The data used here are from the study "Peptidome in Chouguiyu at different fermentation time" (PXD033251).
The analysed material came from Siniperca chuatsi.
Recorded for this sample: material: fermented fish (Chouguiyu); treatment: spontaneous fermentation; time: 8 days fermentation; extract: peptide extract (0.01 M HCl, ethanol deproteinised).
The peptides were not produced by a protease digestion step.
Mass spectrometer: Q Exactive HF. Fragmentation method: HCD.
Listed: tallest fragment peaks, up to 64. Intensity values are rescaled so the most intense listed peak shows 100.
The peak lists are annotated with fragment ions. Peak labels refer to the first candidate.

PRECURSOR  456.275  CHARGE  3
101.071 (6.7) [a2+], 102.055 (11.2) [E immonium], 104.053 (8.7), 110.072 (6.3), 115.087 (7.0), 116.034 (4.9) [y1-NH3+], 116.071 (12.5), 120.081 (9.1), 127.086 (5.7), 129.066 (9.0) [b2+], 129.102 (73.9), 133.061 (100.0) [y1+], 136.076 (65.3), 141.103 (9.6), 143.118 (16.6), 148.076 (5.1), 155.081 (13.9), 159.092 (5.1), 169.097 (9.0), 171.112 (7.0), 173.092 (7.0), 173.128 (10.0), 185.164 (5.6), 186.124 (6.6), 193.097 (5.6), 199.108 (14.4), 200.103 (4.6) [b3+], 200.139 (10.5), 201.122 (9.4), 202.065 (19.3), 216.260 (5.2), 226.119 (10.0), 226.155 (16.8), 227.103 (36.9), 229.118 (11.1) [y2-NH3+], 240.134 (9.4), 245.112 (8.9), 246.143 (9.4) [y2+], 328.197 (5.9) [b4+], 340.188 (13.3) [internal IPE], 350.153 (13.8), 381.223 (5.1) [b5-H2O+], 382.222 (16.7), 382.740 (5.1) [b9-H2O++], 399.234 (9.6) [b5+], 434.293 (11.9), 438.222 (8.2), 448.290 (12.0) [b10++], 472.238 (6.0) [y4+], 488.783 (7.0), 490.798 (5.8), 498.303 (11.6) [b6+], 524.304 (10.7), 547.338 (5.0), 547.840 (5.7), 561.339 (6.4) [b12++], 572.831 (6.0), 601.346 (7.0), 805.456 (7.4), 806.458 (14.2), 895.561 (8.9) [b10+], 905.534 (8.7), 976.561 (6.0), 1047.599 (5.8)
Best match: GAAKAVGKVIPELN
Assignment confidence: firm
Molecular formula: C61H107N17O18 | Monoisotopic mass: 1365.7980 Da | Explained intensity: 30% | From protein: Glyceraldehyde-3-phosphate dehydrogenase (D7RF66) | Residues: 210-223 | Observed mass: 1365.803 Da